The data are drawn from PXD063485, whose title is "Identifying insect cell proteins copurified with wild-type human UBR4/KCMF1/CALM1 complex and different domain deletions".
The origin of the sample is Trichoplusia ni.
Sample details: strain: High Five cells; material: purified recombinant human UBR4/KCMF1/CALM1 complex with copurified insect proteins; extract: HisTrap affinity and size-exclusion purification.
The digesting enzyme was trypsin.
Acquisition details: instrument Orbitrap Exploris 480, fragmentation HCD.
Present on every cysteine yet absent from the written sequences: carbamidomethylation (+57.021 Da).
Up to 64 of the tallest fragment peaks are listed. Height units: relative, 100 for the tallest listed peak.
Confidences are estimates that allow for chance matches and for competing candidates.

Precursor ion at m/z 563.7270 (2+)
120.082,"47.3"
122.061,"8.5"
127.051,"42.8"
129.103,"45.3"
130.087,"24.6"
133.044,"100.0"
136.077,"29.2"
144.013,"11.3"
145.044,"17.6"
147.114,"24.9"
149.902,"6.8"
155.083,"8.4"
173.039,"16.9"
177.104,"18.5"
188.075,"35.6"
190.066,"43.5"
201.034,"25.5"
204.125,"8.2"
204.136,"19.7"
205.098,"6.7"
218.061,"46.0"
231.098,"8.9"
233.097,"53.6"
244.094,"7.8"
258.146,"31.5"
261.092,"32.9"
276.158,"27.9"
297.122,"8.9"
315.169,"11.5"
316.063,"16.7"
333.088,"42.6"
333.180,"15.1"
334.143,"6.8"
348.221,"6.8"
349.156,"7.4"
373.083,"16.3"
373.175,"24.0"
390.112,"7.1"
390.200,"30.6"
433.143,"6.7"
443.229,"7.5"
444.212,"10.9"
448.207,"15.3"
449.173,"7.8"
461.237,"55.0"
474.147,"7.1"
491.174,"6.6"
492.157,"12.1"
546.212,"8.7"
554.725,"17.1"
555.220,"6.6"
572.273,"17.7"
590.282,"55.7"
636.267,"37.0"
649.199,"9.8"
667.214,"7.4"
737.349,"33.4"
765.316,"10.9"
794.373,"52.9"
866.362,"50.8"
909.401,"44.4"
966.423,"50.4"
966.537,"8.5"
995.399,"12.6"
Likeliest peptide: CGDGFEANEK
Conf.: 0.99
Modified residues: only the fixed ones
Molecular formula: C45H67N13O19S
Theoretical neutral mass: 1125.4397 Da
Precursor mass error: -0.2 ppm
Share of listed intensity explained: 60%
Bonds covered: 9 of 9
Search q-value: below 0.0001
Protein's organism: Trichoplusia ni
Explained peaks:
120.082,"47.3" immonium F
122.061,"8.5" none
127.051,"42.8" none
129.103,"45.3" y1-H2O
130.087,"24.6" y1-NH3
133.044,"100.0" a1
136.077,"29.2" none
144.013,"11.3" none
145.044,"17.6" none
147.114,"24.9" y1
149.902,"6.8" none
155.083,"8.4" none
173.039,"16.9" none
177.104,"18.5" internal GF-CO
188.075,"35.6" none
190.066,"43.5" a2
201.034,"25.5" none
204.125,"8.2" none
204.136,"19.7" none
205.098,"6.7" internal GF
218.061,"46.0" b2
231.098,"8.9" none
233.097,"53.6" none
244.094,"7.8" internal NE
258.146,"31.5" y2-H2O
261.092,"32.9" none
276.158,"27.9" y2
297.122,"8.9" none
315.169,"11.5" none
316.063,"16.7" none
333.088,"42.6" b3
333.180,"15.1" none
334.143,"6.8" internal GFE
348.221,"6.8" none
349.156,"7.4" none
373.083,"16.3" none
373.175,"24.0" y3-NH3
390.112,"7.1" b4
390.200,"30.6" y3
433.143,"6.7" none
443.229,"7.5" y4-H2O
444.212,"10.9" y4-NH3
448.207,"15.3" none
449.173,"7.8" internal DGFE
461.237,"55.0" y4
474.147,"7.1" none
491.174,"6.6" none
492.157,"12.1" none
546.212,"8.7" none
554.725,"17.1" precursor-H2O++
555.220,"6.6" precursor-NH3++
572.273,"17.7" y5-H2O
590.282,"55.7" y5
636.267,"37.0" none
649.199,"9.8" none
667.214,"7.4" none
737.349,"33.4" y6
765.316,"10.9" none
794.373,"52.9" y7
866.362,"50.8" none
909.401,"44.4" y8
966.423,"50.4" y9
966.537,"8.5" none
995.399,"12.6" none